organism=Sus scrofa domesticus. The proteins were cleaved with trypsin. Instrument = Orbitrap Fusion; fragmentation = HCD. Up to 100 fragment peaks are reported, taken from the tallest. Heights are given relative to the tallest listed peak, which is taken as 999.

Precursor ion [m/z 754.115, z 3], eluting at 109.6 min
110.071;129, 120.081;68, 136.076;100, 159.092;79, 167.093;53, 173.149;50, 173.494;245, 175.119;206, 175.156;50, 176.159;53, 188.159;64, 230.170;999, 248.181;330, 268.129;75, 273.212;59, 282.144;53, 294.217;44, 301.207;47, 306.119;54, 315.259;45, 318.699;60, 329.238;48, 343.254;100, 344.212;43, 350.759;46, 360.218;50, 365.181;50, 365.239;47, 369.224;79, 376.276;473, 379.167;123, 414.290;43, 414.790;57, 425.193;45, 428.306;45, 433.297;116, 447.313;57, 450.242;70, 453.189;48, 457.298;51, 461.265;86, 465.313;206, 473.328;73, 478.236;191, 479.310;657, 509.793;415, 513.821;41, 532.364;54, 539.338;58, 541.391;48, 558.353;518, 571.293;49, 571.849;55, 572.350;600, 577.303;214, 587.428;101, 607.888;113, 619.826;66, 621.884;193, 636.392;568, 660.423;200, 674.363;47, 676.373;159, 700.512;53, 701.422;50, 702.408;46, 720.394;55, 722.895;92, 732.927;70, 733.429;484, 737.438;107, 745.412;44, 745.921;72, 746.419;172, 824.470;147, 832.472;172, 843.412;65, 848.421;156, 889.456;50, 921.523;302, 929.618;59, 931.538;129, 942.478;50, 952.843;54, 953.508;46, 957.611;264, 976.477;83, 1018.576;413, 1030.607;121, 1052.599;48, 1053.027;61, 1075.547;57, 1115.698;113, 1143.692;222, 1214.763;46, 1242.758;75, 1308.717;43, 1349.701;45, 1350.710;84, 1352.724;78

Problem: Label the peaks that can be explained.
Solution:
376.276: y(1)
539.338: y(2)
636.392: y(3)
318.699: y(3)++
737.438: y(4)
369.224: y(4)++
824.470: y(5)
921.523: y(6)
461.265: y(6)++
1018.576: y(7)
509.793: y(7)++
587.428: b(1)
294.217: b(1)++
700.512: b(2)
350.759: b(2)++
414.790: b(3)++
957.611: b(4)
479.310: b(4)++
1143.692: b(5)
572.350: b(5)++
1242.758: b(6)
621.884: b(6)++
360.218: y(4)-H2O++
929.618: a(4)
1115.698: a(5)
1214.763: a(6)
282.144: int. PPS
136.076: immonium Y
159.092: immonium W
230.170: tag ion

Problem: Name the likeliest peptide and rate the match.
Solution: (tmt)-K(tmt)IQEWVPPSTPYK(tmt), 99%

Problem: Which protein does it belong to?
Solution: NADH dehydrogenase [ubiquinone] 1 alpha subcomplex subunit 12 (NDUFA12, A0A4X1SJF2), residues 133 to 145.

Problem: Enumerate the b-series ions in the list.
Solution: b1, b2, b3, b4, b5 and b6.